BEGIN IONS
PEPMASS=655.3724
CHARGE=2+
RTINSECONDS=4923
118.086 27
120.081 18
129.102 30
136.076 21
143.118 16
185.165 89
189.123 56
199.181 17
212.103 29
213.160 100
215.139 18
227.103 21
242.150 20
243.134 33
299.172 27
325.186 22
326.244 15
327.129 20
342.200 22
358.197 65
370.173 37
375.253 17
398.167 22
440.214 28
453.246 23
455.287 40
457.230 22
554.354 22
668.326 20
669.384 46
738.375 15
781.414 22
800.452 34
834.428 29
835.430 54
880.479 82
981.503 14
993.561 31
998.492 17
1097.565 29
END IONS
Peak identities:
118.086 y1
185.165 a2
189.123 y2
212.103 int. PN
213.160 b2
215.139 int. LE-CO
242.150 int. IQ
243.134 int. LE
299.172 y3-H2O
325.186 int. PNI
326.244 b3
327.129 int. DPN
342.200 int. VLE
440.214 int. DPNI
453.246 int. PNIQ
455.287 b4
457.230 int. LEVD
554.354 b5
669.384 b6
738.375 y7-H2O
880.479 b8
993.561 b9
Proposed peptides:
1. LVLEVDPNIQAV (prob. 0.99)
Precursor mass error: +1.0 ppm
Explained intensity: 62%
Protein's organism: Homo sapiens

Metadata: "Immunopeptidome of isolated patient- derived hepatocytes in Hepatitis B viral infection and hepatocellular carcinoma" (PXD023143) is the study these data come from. The origin of the sample is Homo sapiens. HLA-I immunoprecipitation from isolated hepatocytes; peptides eluted with 0.15% TFA, 10 kDa filtered, C18/HLB desalted; nanoLC (50 cm C18, 2 h gradient) on Orbitrap Fusion Lumos, positive mode, DDA with HCD fragmentation. Digestion: none; peptides measured without protease treatment. The peptide ions were fragmented by HCD; the mass spectrometer was Orbitrap Fusion Lumos.